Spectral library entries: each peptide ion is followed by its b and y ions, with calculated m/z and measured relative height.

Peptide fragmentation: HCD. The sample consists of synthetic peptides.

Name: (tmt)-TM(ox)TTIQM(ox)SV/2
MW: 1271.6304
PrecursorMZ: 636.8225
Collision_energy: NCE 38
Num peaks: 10
118.086 7 y(1)
205.118 35 y(2)
331.218 8 b(1)
352.154 15 y(3)
478.253 10 b(2)
480.212 1 y(4)
579.301 18 b(3)
680.349 100 b(4)
793.433 65 b(5)
921.491 44 b(6)

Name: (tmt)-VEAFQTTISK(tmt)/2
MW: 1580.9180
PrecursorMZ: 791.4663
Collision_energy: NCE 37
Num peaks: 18
329.239 67 b(1)
376.276 60 y(1)
458.281 100 b(2)
463.308 94 y(2)
529.318 72 b(3)
576.392 36 y(3)
676.387 50 b(4)
677.440 37 y(4)
778.487 44 y(5)
804.445 47 b(5)
905.493 24 b(6)
906.546 30 y(6)
1006.541 27 b(7)
1053.614 23 y(7)
1119.625 13 b(8)
1124.651 20 y(8)
1206.657 10 b(9)
1253.694 20 y(9)

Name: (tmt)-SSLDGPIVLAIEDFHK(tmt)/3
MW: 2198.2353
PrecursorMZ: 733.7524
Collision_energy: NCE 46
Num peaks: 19
257.171 12 y(2)++
317.202 4 b(1)
330.705 2 y(3)++
376.276 38 y(1)
404.234 10 b(2)
513.335 21 y(2)
517.318 11 b(3)
632.345 42 b(4)
660.403 12 y(3)
689.367 100 b(5)
775.430 5 y(4)
786.419 11 b(6)
898.511 1 y(14)++
899.504 32 b(7)
904.473 5 y(5)
998.572 10 b(8)
1017.557 2 y(6)
1088.594 2 y(7)
1111.656 2 b(9)

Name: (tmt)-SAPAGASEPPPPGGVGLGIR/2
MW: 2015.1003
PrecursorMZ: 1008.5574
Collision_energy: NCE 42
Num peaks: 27
175.119 22 y(1)
288.203 3 y(2)
317.202 100 b(1)
345.224 5 y(3)
388.239 75 b(2)
458.309 4 y(4)
461.777 11 y(10)++
485.292 6 b(3)
510.303 4 y(11)++
515.330 7 y(5)
556.329 15 b(4)
558.830 1 y(12)++
613.351 22 b(5)
671.420 4 y(7)
684.388 19 b(6)
728.441 4 y(8)
771.420 13 b(7)
825.494 12 y(9)
900.462 16 b(8)
922.547 17 y(10)
997.515 3 b(9)
1019.600 16 y(11)
1116.652 54 y(12)
1245.695 1 y(13)
1332.727 3 y(14)
1460.786 2 y(16)
1628.875 4 y(18)

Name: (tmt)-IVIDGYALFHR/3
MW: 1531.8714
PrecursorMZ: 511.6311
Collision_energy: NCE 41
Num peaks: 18
156.593 5 y(2)++
175.119 60 y(1)
230.127 6 y(3)++
286.669 2 y(4)++
312.178 25 y(2)
343.254 74 b(1)
442.323 100 b(2)
459.246 51 y(3)
555.407 28 b(3)
572.330 39 y(4)
643.367 50 y(5)
670.434 45 b(4)
727.455 71 b(5)
806.431 4 y(6)
863.452 7 y(7)
890.518 16 b(6)
961.556 6 b(7)
978.479 6 y(8)

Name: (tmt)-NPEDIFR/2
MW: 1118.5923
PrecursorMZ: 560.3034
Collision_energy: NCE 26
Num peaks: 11
175.119 32 y(1)
322.187 3 y(2)
344.213 38 b(1)
435.271 81 y(3)
441.266 4 b(2)
550.298 12 y(4)
570.308 10 b(3)
685.335 100 b(4)
776.394 33 y(6)
798.419 29 b(5)
945.488 19 b(6)

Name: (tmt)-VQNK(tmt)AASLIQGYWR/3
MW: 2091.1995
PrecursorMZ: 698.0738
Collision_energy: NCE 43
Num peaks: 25
175.119 98 y(1)
329.239 61 b(1)
361.198 16 y(2)
457.297 32 b(2)
464.803 31 b(4)++
500.321 31 b(5)++
524.262 5 y(3)
535.840 39 b(6)++
571.340 20 b(3)
579.356 100 b(7)++
581.283 22 y(4)
635.898 51 b(8)++
692.440 24 b(9)++
709.342 13 y(5)
756.469 15 b(10)++
761.441 4 y(11)++
784.980 14 b(11)++
818.462 6 y(12)++
822.426 12 y(6)
882.491 10 y(13)++
935.510 8 y(7)
959.551 5 b(13)++
1022.542 14 y(8)
1093.579 12 y(9)
1164.616 16 y(10)

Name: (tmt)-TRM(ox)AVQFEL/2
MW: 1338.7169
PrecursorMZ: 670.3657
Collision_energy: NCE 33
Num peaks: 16
132.102 8 y(1)
261.145 8 y(2)
331.218 5 b(1)
353.199 5 b(4)++
402.734 12 b(5)++
408.213 8 y(3)
466.763 47 b(6)++
487.319 7 b(2)
536.271 5 y(4)
540.297 32 b(7)++
604.818 100 b(8)++
706.377 2 y(6)
804.460 8 b(5)
932.518 12 b(6)
1079.587 5 b(7)
1208.630 2 b(8)

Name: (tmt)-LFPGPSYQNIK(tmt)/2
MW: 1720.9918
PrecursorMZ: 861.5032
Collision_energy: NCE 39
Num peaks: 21
343.254 100 b(1)
376.276 39 y(1)
489.360 12 y(2)
490.323 50 b(2)
539.808 3 y(7)++
568.319 1 y(8)++
587.375 2 b(3)
603.403 17 y(3)
616.845 9 y(9)++
644.397 7 b(4)
690.380 3 y(10)++
731.461 9 y(4)
828.482 2 b(6)
894.525 5 y(5)
981.557 2 y(6)
991.545 2 b(7)
1078.609 6 y(7)
1119.604 2 b(8)
1135.631 6 y(8)
1232.684 17 y(9)
1379.752 3 y(10)

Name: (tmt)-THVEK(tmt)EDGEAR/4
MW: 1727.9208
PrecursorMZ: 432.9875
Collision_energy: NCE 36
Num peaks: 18
175.119 21 y(1)
234.642 30 b(2)++
246.156 41 y(2)
284.176 5 b(3)++
331.218 32 b(1)
348.698 11 b(4)++
351.887 1 b(5)+++
394.901 1 b(6)+++
432.220 42 y(4)
452.250 6 b(8)+++
468.277 100 b(2)
517.277 30 y(7)++
547.247 16 y(5)
567.345 5 b(3)
581.799 54 y(8)++
631.333 20 y(9)++
676.290 12 y(6)
696.388 2 b(4)

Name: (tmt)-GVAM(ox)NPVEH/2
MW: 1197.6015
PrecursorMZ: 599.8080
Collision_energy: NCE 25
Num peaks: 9
156.077 100 y(1)
285.119 48 y(2)
386.260 5 b(2)
457.297 5 b(3)
481.241 16 y(4)
604.333 10 b(4)
718.376 57 b(5)
914.497 45 b(7)
1043.539 75 b(8)

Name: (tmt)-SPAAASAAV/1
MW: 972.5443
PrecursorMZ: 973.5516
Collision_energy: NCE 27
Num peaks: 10
317.202 53 b(1)
414.255 1 b(2)
418.230 1 y(5)
485.292 29 b(3)
556.329 56 b(4)
627.366 78 b(5)
657.357 59 y(8)
714.398 59 b(6)
785.435 95 b(7)
856.473 100 b(8)

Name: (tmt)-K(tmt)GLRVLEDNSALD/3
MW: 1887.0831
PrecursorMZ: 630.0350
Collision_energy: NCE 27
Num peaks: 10
134.045 5 y(1)
247.129 48 y(2)
318.166 2 y(3)
563.397 1 b(6)++
627.919 3 b(7)++
685.432 14 b(8)++
742.453 11 b(9)++
785.969 37 b(10)++
821.488 100 b(11)++
878.030 2 b(12)++

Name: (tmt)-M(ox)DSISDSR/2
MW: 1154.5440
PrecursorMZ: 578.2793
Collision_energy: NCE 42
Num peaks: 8
175.119 11 y(1)
262.151 100 y(2)
464.210 1 y(4)
492.233 1 b(2)
577.294 2 y(5)
579.265 3 b(3)
664.326 11 y(6)
779.353 5 y(7)